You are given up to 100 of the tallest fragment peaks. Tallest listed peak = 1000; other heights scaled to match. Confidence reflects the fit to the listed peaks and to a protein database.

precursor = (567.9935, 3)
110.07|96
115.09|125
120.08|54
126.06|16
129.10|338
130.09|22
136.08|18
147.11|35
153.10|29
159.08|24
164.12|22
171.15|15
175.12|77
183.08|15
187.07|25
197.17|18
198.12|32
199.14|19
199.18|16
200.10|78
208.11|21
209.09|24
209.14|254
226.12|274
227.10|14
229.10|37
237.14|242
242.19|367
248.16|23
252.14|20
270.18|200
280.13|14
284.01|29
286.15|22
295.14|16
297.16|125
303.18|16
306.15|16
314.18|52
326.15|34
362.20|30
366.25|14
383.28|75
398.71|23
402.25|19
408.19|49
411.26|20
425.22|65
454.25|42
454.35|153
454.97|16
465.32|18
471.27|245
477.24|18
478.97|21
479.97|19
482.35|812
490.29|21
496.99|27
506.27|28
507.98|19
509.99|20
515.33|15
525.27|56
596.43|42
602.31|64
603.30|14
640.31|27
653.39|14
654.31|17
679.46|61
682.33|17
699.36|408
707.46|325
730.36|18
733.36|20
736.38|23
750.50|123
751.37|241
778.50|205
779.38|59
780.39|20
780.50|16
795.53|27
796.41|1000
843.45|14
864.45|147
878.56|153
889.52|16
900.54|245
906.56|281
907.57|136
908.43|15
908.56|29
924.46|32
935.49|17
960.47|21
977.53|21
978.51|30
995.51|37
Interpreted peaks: y(1)+ +R (175.12) | y(2)+ +Q (303.18) | y(4)+ +PA (471.27) | y(5)+ +M (602.31) | y(6)+ +P (699.36) | y(7)+ +P (796.41) | y(7)++ (398.71) | y(9)+ +AQ (995.51) | b(3)+ +RLL (383.28) | b(4)+ +V (482.35) | b(6)+ +PQ (707.46) | b(7)+ +A (778.50) | b(8)+ +Q (906.56) | y(2)-NH3+ (286.15) | y(4)-NH3+ (454.25) | y(6)-NH3+ (682.33) | b(3)-NH3+ (366.25) | b(4)-NH3+ (465.32) | b(8)-NH3+ (889.52) | a(4)+ (454.35) | a(6)+ (679.46) | a(7)+ (750.50) | a(8)+ (878.56) | int PQ-CO (198.12) | int QA (200.10) | int PQ (226.12) | int PM (229.10) | int PQA (297.16) | int PPM (326.15) | int PQAQ (425.22)
Candidate: RLLVPQAQPPMPAQR
Confidence in the match: 99%
Formula: C75H128N24O19S
Intensity explained: 56%
Bond coverage: 10 of 14
Residues the ladder does not order: R1-L3, P5-Q6, P12-A13

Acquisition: Source species: Homo sapiens. Sample conditions: strain: HEK293T; material: cells; method: Q Exactive, data-dependent MS/MS. The sample was digested using trypsin. Precursor fragmentation: HCD.